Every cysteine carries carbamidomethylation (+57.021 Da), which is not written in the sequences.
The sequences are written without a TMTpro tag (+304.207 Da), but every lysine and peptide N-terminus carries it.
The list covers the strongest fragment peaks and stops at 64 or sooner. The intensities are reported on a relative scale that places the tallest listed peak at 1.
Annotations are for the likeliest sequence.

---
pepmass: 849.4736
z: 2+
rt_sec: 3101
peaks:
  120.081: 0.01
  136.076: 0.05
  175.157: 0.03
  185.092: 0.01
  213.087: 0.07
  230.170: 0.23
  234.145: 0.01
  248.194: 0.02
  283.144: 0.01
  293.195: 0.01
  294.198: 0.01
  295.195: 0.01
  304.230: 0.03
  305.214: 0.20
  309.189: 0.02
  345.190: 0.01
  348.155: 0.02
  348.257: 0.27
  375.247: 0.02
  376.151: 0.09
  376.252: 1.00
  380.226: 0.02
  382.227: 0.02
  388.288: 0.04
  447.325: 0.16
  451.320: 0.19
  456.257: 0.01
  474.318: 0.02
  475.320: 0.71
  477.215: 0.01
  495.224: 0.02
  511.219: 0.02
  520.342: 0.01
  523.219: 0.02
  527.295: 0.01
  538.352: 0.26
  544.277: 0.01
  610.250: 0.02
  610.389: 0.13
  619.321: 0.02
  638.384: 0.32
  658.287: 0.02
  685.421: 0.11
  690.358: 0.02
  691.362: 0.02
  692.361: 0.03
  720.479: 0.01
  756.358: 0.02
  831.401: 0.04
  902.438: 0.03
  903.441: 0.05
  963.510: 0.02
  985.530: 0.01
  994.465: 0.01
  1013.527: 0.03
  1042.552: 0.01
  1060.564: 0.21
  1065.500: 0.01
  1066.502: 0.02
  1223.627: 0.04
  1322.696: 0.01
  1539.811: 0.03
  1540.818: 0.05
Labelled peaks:
ion	m/z
Imm-F	120.081
Imm-Y	136.076
int PD-CO	185.092
int PD	213.087
tag ion	305.214
a1	348.257
int YPD	376.151
b1	376.252
a2	447.325
y1	451.320
b2	475.320
y2-H2O	520.342
int PDYF	523.219
y2	538.352
int PDYFS	610.250
a3	610.389
b3	638.384
y3	685.421
y5	963.510
a6	985.530
b6	1013.527
y6-H2O	1042.552
y6	1060.564
y7	1223.627
y8	1322.696
Peptide candidates:
* AVYPDYFSK - near certain, 99%
Mods: only the fixed ones
Elemental formula: C69[13C]14H122N12[15N]4O21
Calculated mass: 1696.9322 Da
Precursor error: +0.3 ppm
Cleavages seen: 7 of 8
Source protein: NADH dehydrogenase [ubiquinone] 1 beta subcomplex subunit 9 (Ndufb9, B5DER0)
Precursor neutral mass: 1696.933 Da
Residues whose order the peaks leave open: D5-Y6

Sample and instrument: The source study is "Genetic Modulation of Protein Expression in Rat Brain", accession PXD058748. The analysed material came from Rattus norvegicus. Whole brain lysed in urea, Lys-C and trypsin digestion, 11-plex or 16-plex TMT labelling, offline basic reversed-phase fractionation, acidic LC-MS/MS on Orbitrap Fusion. Experimental condition: material: whole brain. Digestion: trypsin. Data were collected with HCD fragmentation on Orbitrap Fusion.